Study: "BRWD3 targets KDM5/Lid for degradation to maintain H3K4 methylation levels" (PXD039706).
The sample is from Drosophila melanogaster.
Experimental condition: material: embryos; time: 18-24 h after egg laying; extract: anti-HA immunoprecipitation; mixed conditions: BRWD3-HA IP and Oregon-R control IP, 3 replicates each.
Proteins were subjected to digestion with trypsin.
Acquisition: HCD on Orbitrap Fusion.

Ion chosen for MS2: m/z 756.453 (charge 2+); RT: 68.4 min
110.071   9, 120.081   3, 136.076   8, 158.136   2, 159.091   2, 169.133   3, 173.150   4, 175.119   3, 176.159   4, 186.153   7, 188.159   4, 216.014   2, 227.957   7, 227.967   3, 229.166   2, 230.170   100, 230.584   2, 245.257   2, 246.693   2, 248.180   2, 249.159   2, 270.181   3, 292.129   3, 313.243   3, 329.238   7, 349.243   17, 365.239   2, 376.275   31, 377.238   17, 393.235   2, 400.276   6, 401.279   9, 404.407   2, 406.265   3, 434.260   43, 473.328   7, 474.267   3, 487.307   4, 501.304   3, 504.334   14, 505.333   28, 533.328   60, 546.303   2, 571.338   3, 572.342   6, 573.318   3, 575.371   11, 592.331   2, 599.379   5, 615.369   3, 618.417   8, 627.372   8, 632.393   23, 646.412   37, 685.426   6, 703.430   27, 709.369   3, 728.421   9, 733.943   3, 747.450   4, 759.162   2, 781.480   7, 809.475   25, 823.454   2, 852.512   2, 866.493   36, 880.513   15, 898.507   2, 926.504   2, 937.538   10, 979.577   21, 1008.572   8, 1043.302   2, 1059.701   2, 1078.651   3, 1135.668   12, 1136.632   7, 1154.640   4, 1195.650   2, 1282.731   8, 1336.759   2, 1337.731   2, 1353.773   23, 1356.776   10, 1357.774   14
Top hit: (+229.16)-FGVIYAGAQK(+229.16)
Certainty: almost certain
Calculated monoisotopic mass: 1510.8913 Da; Bonds covered: 9 of 9; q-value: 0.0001; Taxon: Drosophila melanogaster; Order not fixed by the main ion series: none
Fragment assignments: 120.081: imm F; 136.076: imm Y; 230.170: tag ion; 270.181: internal GVI; 292.129: internal YAG; 349.243: a1; 376.275: y1; 377.238: b1; 406.265: a2; 434.260: b2; 487.307: y2-NH3; 504.334: y2; 505.333: a3; 533.328: b3; 575.371: y3; 615.369: y4-NH3; 618.417: a4; 632.393: y4; 646.412: b4; 703.430: y5; 747.450: precursor-H2O(2+); 781.480: a5; 809.475: b5; 866.493: y6; 880.513: b6; 937.538: b7; 979.577: y7; 1008.572: b8; 1078.651: y8; 1135.668: y9; 1136.632: b9